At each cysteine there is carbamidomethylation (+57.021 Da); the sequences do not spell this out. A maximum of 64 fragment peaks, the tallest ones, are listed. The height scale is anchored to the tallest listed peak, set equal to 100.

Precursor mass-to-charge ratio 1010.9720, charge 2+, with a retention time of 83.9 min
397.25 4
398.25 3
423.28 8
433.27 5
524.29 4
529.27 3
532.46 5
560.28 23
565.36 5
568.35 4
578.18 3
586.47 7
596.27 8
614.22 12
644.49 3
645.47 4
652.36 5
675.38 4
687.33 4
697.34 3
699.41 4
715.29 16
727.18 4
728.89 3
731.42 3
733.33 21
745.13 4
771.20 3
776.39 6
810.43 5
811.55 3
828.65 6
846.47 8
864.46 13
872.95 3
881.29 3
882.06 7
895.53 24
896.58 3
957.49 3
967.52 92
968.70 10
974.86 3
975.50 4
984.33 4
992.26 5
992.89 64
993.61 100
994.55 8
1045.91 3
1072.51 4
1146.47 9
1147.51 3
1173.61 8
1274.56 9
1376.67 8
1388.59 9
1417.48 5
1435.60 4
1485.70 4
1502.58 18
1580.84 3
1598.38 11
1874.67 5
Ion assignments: 423.28: y3 +YIK, 586.47: y4 +Y, 699.41: y5 +L, 828.65: y6 +E, 957.49: y7 +E, 1072.51: y8 +D, 1173.61: y9 +T, 1274.56: y10 +T, 1388.59: y11 +N, 1502.58: y12 +N, 882.06: y14^2+ +FI, 1435.60: b12, 1598.38: b13 +Y, 1874.67: b15 +YI, 568.35: y4-H2O, 810.43: y6-H2O, 1485.70: y12-NH3, 1417.48: b12-H2O, 1580.84: b13-H2O
Candidates:
- EEFINNTTDEELYYIK | confident
Formula: C91H133N19O33; Theoretical neutral mass: 2019.9313 Da; Error: -0.9 ppm; Share of listed intensity explained: 19%; From protein: DNA replication licensing factor MCM4 (MCM4, P30665); Protein's organism: Saccharomyces cerevisiae; Neutral mass: 2019.929 Da; Order not shown by the fragments: F3-I4, Y14-I15

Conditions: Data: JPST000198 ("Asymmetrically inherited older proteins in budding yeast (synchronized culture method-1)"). Origin (species): Saccharomyces cerevisiae. Experimental condition: material: daughter cells; treatment: alpha-factor synchronization; time: one cell cycle after G1 release; fraction: fraction 1. Protease for the digest: trypsin. Source instrument: LTQ Orbitrap. Fragment tolerance: 0.5 m/z.